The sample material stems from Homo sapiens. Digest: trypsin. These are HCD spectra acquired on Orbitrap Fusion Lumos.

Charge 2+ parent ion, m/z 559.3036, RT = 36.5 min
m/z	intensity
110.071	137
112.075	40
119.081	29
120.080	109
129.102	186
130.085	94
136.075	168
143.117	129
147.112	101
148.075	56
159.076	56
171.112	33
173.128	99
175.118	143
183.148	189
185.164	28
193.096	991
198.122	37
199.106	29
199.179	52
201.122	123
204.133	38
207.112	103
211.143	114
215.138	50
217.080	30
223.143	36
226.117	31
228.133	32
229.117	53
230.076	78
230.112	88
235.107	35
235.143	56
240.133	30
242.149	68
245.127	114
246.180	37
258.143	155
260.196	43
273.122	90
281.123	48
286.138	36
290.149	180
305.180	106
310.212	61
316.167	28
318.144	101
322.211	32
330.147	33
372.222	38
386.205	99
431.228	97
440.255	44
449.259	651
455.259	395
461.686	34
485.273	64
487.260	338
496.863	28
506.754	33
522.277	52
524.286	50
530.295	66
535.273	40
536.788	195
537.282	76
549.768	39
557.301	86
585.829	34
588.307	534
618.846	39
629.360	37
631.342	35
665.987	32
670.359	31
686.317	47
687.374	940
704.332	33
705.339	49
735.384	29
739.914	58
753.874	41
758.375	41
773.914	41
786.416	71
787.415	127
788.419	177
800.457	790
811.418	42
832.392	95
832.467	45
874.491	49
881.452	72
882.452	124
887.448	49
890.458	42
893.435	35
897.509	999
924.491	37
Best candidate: (+57.02)-YPIVTPSQR
Match probability: 0.85
Other contenders: none
Modifications: carbamidomethylation on the N-terminus | Formula: C50H80N14O15 | Calculated monoisotopic mass: 1116.5928 Da | Explained intensity: 57% | Bond coverage: 6 of 8 | Protein: Brevican core protein (BCAN, Q96GW7) | Taxon: Homo sapiens | Neutral mass: 1116.593 Da | Stretches of unproven order: P6-Q8
Marked peaks: imm Y = 136.075; TP-CO internal = 171.112; VT-CO internal = 173.128; y1+ = 175.118; PI-CO internal = 183.148; a1+ = 193.096; TP internal = 199.106; VT internal = 201.122; PI internal = 211.143; TPS internal = 286.138; a2+ = 290.149; PIV internal = 310.212; b2+ = 318.144; b3+ = 431.228; y8-H2O++ = 440.255; y8++ = 449.259; y4+ = 487.260; b4+ = 530.295; y5+ = 588.307; b5+ = 631.342; y6+ = 687.374; y7+ = 800.457; y8+ = 897.509